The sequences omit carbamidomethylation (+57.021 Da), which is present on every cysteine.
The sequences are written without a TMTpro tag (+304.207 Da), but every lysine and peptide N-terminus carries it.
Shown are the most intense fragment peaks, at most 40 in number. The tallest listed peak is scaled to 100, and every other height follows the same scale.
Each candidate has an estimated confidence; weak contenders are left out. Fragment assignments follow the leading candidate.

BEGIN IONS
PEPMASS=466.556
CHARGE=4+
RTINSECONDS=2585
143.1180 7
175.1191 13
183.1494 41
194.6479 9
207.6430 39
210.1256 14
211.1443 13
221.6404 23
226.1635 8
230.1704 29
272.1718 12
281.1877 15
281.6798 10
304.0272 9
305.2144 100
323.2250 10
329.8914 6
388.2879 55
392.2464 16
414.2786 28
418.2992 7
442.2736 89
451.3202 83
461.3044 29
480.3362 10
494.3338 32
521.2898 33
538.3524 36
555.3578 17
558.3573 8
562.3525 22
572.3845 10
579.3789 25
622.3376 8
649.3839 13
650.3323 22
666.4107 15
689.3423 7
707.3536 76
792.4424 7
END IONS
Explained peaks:
451.3202 → y1 +K
226.1635 → y1++
538.3524 → y2 +S
666.4107 → y3 +Q
442.2736 → b1 +H
221.6404 → b1++
555.3578 → b2 +L
494.3338 → b3++ +K
329.8914 → b3+++
649.3839 → y3-NH3
414.2786 → a1
305.2144 → intact tag
Candidate: HLKPLQSK - 99%
Mods: only the fixed ones; Chemical formula: C67[13C]21H150N16[15N]6O20; Explained intensity: 45%; Cleavages seen: 6 of 7; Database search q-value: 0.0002; Measured neutral mass: 1862.195 Da

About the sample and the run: The sample analysed here came from Rattus norvegicus. Male Wistar rats were fed the direct thyroid toxicant propylthiouracil or the indirect toxicant phenytoin at two doses for 2 or 4 weeks, or 4 weeks plus 2 weeks recovery, with vehicle-diet controls, to study thyroid toxicity by multi-omics. Liver and thyroid proteomes were measured in TMTpro 16-plex mixes, each combining treatment groups, controls and a pooled reference. The runs here are the two fractions of one liver TMT mix. Sample details: strain: Wistar (RjHan:WI), male; material: liver; fraction: 1. Digestion protease: trypsin. Data were collected with HCD fragmentation on Q Exactive HF.